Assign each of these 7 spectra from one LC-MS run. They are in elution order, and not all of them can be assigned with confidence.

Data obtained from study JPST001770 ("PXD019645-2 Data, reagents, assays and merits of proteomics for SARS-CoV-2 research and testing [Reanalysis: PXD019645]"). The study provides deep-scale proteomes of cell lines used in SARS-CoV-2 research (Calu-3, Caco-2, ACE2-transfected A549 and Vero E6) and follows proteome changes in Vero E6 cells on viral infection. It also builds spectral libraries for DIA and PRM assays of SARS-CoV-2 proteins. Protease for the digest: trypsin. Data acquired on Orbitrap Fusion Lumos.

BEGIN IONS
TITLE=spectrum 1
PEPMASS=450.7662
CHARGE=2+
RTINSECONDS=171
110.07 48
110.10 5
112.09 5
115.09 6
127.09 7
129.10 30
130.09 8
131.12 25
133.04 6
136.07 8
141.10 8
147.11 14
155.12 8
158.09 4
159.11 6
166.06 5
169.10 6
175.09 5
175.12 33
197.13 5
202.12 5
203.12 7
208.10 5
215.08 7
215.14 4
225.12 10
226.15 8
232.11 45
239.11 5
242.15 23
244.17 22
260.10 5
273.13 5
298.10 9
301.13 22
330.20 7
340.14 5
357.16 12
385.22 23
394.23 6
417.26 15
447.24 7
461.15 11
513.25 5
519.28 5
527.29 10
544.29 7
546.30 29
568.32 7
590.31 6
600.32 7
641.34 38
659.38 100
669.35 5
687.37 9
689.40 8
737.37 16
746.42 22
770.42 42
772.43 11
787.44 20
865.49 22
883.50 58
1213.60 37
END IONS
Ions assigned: {"659.38": "y5", "770.42": "y6-NH3", "175.12": "y1", "546.30": "y4", "385.22": "y6-H2O++", "242.15": "b2", "787.44": "y6", "417.26": "y3", "225.12": "b2-NH3", "330.20": "y5++", "394.23": "y6++", "112.09": "Imm-R-NH3", "158.09": "y1-NH3"}
Putative peptide: LQLENKR
Match confidence: fairly high, 85%

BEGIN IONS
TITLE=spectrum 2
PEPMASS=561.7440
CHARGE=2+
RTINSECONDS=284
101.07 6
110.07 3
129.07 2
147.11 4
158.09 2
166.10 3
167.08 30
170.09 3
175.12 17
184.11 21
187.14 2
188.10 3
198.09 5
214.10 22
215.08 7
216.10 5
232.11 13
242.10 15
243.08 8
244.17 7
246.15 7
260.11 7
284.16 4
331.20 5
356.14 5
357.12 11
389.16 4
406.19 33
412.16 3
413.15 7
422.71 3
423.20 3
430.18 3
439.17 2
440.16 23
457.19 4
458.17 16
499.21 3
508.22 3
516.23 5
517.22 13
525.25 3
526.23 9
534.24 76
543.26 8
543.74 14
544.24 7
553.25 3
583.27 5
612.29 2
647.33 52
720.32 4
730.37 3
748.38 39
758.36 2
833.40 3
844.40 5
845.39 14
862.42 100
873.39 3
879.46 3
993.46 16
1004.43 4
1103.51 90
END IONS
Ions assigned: {"175.12": "y1", "993.46": "y7", "583.27": "y4", "720.32": "y5", "833.40": "y6", "110.07": "Imm-H", "158.09": "y1-NH3"}
Putative peptide: EC[Carbamidomethyl]LHTFC[Carbamidomethyl]R
Match confidence: medium, 75%

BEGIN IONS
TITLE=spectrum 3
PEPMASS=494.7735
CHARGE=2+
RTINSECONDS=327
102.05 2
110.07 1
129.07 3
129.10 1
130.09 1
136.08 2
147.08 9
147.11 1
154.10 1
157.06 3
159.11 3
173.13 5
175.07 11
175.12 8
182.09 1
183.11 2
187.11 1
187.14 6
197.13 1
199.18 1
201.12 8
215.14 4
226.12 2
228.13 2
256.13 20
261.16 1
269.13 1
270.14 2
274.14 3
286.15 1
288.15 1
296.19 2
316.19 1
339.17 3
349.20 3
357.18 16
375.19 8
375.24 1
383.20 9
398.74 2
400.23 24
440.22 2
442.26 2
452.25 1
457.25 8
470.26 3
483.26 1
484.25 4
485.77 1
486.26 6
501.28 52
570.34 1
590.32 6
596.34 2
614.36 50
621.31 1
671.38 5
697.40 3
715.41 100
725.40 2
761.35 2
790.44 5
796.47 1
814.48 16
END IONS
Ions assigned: no assignments
Putative peptide: no peptide assigned

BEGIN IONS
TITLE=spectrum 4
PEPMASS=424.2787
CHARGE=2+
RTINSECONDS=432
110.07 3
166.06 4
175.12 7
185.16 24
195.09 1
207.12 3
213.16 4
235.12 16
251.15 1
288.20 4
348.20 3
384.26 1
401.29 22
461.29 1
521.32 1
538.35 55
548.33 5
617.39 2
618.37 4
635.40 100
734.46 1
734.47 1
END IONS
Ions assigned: {"635.40": "y5", "538.35": "y4", "185.16": "a2", "401.29": "y3", "235.12": "int(PH)", "175.12": "y1", "618.37": "y5-NH3", "213.16": "b2", "288.20": "y2", "348.20": "int(PHL)", "207.12": "int(PH-CO)", "110.07": "Imm-H", "521.32": "y4-NH3", "251.15": "int(HL)", "461.29": "int(PHLL)", "734.47": "y6", "384.26": "y3-NH3"}
Putative peptide: IVPHLLR
Match confidence: fairly high, 95%

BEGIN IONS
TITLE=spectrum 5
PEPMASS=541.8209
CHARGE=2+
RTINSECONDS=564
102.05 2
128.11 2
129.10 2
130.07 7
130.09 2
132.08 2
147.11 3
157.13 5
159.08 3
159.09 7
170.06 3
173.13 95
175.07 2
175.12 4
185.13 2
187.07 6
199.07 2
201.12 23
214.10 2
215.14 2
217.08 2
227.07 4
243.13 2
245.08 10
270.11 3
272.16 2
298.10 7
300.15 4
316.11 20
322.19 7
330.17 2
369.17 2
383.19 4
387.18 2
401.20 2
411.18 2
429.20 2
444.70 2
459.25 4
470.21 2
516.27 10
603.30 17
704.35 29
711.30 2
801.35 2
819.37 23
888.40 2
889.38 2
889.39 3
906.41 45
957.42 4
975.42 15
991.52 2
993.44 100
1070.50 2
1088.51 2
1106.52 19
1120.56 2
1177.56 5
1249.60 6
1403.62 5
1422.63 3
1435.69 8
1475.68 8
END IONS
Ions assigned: no assignments
Putative peptide: not identified

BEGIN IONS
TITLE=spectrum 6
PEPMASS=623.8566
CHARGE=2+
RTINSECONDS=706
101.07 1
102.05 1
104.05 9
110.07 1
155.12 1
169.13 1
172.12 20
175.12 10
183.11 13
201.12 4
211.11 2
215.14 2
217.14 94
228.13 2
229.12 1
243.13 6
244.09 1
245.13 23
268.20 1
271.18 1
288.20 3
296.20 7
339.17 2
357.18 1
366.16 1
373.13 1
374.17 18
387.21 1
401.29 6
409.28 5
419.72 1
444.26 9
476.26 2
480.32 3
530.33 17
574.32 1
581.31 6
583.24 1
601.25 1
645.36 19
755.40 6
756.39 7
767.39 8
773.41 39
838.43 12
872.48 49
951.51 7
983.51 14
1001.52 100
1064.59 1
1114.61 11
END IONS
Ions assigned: no assignments
Putative peptide: no reliable match

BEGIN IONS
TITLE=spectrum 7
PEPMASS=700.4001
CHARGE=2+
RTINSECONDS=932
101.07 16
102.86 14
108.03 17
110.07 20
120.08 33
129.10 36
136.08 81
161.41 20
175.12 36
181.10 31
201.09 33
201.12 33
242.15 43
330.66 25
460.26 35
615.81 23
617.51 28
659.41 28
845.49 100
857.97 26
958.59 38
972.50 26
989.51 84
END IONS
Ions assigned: no assignments
Putative peptide: unassigned